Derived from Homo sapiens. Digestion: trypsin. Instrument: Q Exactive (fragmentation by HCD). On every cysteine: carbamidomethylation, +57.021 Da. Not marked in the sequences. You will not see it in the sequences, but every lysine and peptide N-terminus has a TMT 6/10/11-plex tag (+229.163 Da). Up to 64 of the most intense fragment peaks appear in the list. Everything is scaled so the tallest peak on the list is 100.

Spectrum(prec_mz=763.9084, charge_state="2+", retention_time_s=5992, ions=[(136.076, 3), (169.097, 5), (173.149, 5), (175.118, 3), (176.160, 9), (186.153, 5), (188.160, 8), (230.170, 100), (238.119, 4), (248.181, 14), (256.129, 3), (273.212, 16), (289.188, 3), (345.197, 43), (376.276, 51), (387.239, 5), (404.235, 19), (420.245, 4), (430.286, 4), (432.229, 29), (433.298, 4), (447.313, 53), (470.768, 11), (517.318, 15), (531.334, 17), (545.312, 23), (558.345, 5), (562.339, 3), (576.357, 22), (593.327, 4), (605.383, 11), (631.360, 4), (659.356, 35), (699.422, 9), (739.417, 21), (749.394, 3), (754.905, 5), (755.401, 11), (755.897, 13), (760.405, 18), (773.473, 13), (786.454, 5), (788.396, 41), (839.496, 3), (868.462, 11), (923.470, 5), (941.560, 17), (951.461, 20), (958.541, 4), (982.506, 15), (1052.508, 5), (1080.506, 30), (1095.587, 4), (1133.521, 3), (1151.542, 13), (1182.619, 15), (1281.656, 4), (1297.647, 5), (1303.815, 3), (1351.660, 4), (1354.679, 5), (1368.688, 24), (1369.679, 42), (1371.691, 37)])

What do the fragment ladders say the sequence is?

The neutral mass is 1525.802 Da for the 2+ precursor at m/z 763.9084.

y ions read from the C-terminal end; the starting point is water plus a proton (19.018):
y1 376.276: +357.258 = K(+229.16)
y2 447.313: +71.037 = A
y3 576.357: +129.044 = E
y4 739.417: +163.060 = Y
y5 868.462: +129.045 = E
y6 982.506: +114.044 = N
y7 1095.587: +113.081 = L/I
y8 1182.619: +87.032 = S
Remainder from the last y ion to MH+: 344.19 = D with the terminal +229.16

b ladder (N-terminus first), start = proton (1.007):
b1 345.197: +344.190 = D with the terminal +229.16
b2 432.229: +87.032 = S
b3 545.312: +113.083 = L/I
b4 659.356: +114.044 = N
b5 788.396: +129.040 = E
b6 951.461: +163.065 = Y
b7 1080.506: +129.045 = E
b8 1151.542: +71.036 = A
Between the last b ion and the whole peptide (MH+ - H2O): 357.26 = K(+229.16)

The match is DSLNEYEAK (calculated mass 1525.803 Da). Note that the steps do not separate L from I.

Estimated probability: 0.99
Peak labels:
- immonium Y, 136.076
- tag ion, 230.170
- b1, 345.197
- y1, 376.276
- a2, 404.235
- y2-NH3, 430.286
- b2, 432.229
- y2, 447.313
- a3, 517.318
- b3, 545.312
- y3-H2O, 558.345
- y3, 576.357
- a4, 631.360
- b4, 659.356
- y4, 739.417
- precursor-H2O 2+, 754.905
- precursor-NH3 2+, 755.401
- precursor-NH3 2+ M+1, 755.897
- a5, 760.405
- b5, 788.396
- y5, 868.462
- a6, 923.470
- b6, 951.461
- y6, 982.506
- a7, 1052.508
- b7, 1080.506
- y7, 1095.587
- b8-H2O, 1133.521
- b8, 1151.542
- y8, 1182.619